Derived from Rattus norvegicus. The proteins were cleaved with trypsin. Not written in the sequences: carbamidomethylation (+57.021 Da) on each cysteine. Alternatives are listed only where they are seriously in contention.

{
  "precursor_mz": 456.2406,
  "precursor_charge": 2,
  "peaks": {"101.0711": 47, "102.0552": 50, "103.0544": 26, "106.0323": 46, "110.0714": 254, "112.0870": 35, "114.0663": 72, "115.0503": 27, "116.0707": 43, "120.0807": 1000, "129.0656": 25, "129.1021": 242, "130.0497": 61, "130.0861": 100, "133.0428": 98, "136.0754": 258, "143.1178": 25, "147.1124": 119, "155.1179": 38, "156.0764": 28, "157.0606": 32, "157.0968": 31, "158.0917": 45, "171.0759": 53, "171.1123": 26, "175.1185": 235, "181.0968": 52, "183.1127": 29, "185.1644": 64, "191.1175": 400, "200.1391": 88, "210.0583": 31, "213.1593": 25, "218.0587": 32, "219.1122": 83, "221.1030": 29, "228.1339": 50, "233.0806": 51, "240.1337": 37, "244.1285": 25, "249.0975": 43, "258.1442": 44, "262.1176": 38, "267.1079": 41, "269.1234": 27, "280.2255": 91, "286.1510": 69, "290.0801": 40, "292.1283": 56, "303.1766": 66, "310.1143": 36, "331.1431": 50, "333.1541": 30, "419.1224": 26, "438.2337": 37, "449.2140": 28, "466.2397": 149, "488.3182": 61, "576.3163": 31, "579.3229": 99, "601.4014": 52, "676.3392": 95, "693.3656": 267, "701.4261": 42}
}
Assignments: y1 (175.1185), y2 (303.1766), y3 (466.2397), y4 (579.3229), y5 (693.3656), b2 (219.1122), b3 (333.1541), y1-NH3 (158.0917), y2-NH3 (286.1510), y3-NH3 (449.2140), y5-NH3 (676.3392), a2 (191.1175), internal NL-CO (200.1391), internal NL (228.1339), internal FN (262.1176), internal YQ (292.1283), Q immonium (101.0711), R-NH3 immonium (112.0870), F immonium (120.0807), Y immonium (136.0754)
Call: AFNLYQR (very strong, 98%)
Precursor error: +0.6 ppm
Matched intensity: 57%
Cleavages seen: 5 of 6
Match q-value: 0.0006
Species: Rattus norvegicus
Residues whose order the peaks leave open: A1-F2